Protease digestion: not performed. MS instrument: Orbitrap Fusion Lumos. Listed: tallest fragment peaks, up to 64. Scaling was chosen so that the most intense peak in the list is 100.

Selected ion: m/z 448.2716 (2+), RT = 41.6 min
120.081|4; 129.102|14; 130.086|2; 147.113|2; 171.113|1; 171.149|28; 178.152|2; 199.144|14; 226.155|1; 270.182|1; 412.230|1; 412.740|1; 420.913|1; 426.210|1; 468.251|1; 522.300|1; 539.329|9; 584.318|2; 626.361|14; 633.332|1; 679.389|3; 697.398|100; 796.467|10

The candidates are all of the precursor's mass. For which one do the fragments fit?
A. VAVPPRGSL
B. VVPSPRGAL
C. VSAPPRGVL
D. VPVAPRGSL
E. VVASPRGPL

E; VVASPRGPL.

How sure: 0.99
Fragment annotation: 539.329 (y_5+); 626.361 (y_6+); 697.398 (y_7+); 796.467 (y_8+); 199.144 (b_2+); 270.182 (b_3+); 522.300 (y_5-NH3+); 679.389 (y_7-H2O+); 171.149 (a_2+); 171.113 (int(VA)); 412.230 (int(ASPR))